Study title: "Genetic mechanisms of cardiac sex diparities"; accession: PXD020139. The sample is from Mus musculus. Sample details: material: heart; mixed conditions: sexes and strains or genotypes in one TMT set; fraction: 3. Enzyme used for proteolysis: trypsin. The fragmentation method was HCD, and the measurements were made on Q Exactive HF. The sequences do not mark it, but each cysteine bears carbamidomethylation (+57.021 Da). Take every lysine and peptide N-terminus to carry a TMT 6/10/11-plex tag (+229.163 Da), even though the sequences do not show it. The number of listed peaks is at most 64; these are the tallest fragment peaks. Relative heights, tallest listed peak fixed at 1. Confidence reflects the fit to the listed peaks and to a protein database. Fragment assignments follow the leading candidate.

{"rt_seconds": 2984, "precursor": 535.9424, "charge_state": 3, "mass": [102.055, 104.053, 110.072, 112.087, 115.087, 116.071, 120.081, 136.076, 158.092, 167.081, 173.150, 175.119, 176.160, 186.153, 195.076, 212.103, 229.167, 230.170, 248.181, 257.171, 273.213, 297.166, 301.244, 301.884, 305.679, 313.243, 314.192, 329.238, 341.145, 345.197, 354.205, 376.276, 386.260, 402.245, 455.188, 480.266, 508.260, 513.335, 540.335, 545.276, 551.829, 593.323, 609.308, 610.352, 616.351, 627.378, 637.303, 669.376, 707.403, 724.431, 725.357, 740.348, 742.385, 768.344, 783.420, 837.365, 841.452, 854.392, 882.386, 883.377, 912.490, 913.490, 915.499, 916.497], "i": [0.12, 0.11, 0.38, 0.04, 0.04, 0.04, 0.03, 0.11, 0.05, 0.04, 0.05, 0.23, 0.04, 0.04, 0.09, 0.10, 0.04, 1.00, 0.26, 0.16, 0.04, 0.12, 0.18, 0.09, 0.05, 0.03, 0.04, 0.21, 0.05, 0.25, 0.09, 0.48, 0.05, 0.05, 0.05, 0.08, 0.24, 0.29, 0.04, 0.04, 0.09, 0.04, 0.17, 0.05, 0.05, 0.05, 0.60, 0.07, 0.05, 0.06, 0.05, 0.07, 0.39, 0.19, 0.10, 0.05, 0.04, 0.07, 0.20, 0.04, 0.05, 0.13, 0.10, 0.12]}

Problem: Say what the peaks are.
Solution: {"y1": 376.276, "y2": 513.335, "y2^2": 257.171, "y3": 627.378, "y3^2": 314.192, "y4": 724.431, "b1": 345.197, "b2": 508.260, "b3": 637.303, "b4": 768.344, "b5": 882.386, "y3-17": 610.352, "y3-17^2": 305.679, "y4-17": 707.403, "y4-17^2": 354.205, "a2": 480.266, "a3": 609.308, "a4": 740.348, "a5": 854.392, "internal NP": 212.103, "E immonium": 102.055, "M immonium": 104.053, "H immonium": 110.072, "Y immonium": 136.076, "whole tag": 230.170}

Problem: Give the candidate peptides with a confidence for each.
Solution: {"DYEMNPNHK": "99%"}
Further peaks fit a co-eluting peptide: VPNENIR (2+, m/z 535.81): y1 175.119, y3 402.245, b3 540.335, b4 669.376, y6 742.385, b5 783.420